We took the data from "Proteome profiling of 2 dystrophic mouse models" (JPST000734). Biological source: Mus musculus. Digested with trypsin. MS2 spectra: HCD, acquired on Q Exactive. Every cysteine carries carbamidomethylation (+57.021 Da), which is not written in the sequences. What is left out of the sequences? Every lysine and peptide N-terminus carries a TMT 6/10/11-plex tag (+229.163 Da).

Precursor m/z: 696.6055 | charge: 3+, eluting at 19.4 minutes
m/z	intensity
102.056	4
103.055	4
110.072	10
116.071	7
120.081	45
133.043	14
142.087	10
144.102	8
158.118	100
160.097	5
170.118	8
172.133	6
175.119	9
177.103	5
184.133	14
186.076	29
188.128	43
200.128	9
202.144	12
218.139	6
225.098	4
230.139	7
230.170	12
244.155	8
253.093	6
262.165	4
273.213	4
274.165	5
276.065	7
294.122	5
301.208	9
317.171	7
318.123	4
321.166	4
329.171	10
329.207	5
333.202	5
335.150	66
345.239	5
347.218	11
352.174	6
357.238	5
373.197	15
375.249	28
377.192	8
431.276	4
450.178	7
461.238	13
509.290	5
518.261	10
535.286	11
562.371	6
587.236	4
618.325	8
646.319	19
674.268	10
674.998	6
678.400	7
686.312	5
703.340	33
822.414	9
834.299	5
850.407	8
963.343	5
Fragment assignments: 175.119: y1 +R, 335.150: y2 +C, 450.178: y3 +D, 587.236: y4 +H, 294.122: y4^2, 674.268: y5 +S, 834.299: y6 +C, 963.343: y7 +E, 301.208: b1 +A, 461.238: b2 +C, 518.261: b3 +G, 646.319: b4 +Q, 703.340: b5 +G, 850.407: b6 +F, 318.123: y2-NH3, 686.312: b5-NH3, 273.213: a1, 618.325: a4, 822.414: a6, 102.056: imm. E, 110.072: imm. H, 120.081: imm. F, 133.043: imm. C(cam), 230.170: intact tag
Hits:
#1 ACGQGFCDECSHDCR 0.99
Mods: only the fixed ones; Elemental formula: C77[13C]4H123N26[15N]O30S4; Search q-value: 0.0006; Observed mass: 2086.795 Da; Order not shown by the fragments: C7-D8